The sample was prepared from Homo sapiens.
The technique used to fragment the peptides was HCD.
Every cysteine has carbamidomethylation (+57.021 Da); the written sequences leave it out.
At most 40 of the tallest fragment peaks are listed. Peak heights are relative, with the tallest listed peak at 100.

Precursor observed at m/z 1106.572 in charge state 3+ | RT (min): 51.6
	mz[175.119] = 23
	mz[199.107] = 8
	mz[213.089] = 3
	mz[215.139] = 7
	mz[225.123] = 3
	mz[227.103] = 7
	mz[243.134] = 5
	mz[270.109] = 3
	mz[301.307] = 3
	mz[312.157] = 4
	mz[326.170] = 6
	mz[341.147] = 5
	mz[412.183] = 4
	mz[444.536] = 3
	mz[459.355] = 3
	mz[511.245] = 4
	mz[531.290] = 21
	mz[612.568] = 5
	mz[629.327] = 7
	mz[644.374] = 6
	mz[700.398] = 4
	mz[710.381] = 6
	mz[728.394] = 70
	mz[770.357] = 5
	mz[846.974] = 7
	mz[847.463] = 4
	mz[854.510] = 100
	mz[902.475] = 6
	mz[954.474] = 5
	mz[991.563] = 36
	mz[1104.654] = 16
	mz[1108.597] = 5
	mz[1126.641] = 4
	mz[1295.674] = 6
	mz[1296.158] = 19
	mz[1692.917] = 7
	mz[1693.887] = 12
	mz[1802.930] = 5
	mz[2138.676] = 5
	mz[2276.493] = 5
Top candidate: KGTEAAAVPEVELSDQPENTFLHPIIQIDR [probable, 90%]
Modifications: none
Protein's organism: Homo sapiens
Fragment annotation: 175.119 = y1, 199.107 = internal PE-CO, 215.139 = internal EL-CO, 225.123 = internal EL-H2O, 227.103 = internal PE, 243.134 = internal EL, 326.170 = internal VPE, 341.147 = internal DQP, 531.290 = y4, 629.327 = b7, 644.374 = y5, 700.398 = a8, 710.381 = b8-H2O, 728.394 = b8, 854.510 = y7, 902.475 = y15-NH3++, 991.563 = y8, 1104.654 = y9, 1295.674 = b13, 1692.917 = y14